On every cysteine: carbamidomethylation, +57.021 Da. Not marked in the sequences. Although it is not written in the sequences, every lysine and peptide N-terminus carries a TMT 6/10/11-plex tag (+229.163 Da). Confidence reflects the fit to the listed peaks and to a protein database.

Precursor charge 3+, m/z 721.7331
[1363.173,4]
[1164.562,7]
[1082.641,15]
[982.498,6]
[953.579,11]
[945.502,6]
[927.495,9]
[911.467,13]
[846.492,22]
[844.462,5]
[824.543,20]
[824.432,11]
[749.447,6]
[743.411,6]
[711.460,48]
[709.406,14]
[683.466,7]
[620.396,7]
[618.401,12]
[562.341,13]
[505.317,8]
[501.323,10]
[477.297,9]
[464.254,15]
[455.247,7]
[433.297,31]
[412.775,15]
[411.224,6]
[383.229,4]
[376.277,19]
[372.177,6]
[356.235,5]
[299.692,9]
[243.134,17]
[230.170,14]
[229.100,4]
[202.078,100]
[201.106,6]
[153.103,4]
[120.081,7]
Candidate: TLGPIIEEVASDFEGK, 0.99
Modifications: only the fixed ones; Calculated monoisotopic mass: 2162.1876 Da; Precursor mass error: -4.7 ppm; Intensity explained: 49%; Bond coverage: 12 of 15; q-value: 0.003; Neutral mass: 2162.177 Da; Residues whose order the peaks leave open: T1-G3, P4-I5
Annotated peaks:
* 120.081 = imm F
* 230.170 = tag ion
* 243.134 = internal IE
* 372.177 = internal IEE
* 376.277 = y(1)
* 433.297 = y(2)
* 501.323 = b(3)
* 562.341 = y(3)
* 683.466 = a(5)
* 709.406 = y(4)
* 711.460 = b(5)
* 824.432 = y(5)
* 824.543 = b(6)
* 911.467 = y(6)
* 953.579 = b(7)
* 982.498 = y(7)
* 1082.641 = b(8)

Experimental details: Sampled organism(s): Chryseobacterium sp. P567. Sample conditions: strain: WX1; material: cells; time: 24 h; medium: doxycycline degradation medium. Protease for the digest: trypsin. Spectra were recorded on Orbitrap Exploris 480 using HCD fragmentation.